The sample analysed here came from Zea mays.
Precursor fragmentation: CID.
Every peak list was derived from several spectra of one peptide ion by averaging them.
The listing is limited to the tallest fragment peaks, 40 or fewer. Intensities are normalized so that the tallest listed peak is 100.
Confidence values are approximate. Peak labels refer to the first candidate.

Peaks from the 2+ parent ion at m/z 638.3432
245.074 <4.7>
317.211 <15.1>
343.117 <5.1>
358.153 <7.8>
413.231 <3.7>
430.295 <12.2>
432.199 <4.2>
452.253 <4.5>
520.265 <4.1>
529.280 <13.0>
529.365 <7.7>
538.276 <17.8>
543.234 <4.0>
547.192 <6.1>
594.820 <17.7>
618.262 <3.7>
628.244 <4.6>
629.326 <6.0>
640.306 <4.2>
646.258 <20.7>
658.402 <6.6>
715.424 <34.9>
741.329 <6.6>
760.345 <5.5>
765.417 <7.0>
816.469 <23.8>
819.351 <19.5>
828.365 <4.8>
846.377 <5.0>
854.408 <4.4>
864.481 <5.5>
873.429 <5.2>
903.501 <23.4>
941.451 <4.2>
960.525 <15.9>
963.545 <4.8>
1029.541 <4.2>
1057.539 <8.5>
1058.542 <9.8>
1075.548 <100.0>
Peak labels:
ion	m/z
y3	317.21
y4	430.30
y5	529.37
y6	658.40
y7	715.42
y8	816.47
y9	903.50
y9(2+)	452.25
y10	960.53
y11	1075.55
y11(2+)	538.28
y12(2+)	594.82
b7	618.26
b9	846.38
y11-H2O	1057.54
b6-H2O	543.23
b9-H2O	828.37
b10-H2O	941.45
precursor-H2O(2+)	629.33
y11-H2O M+1	1058.54
Hits:
1. SLN[Deamidated]GSTGEVILGK (high, 99%)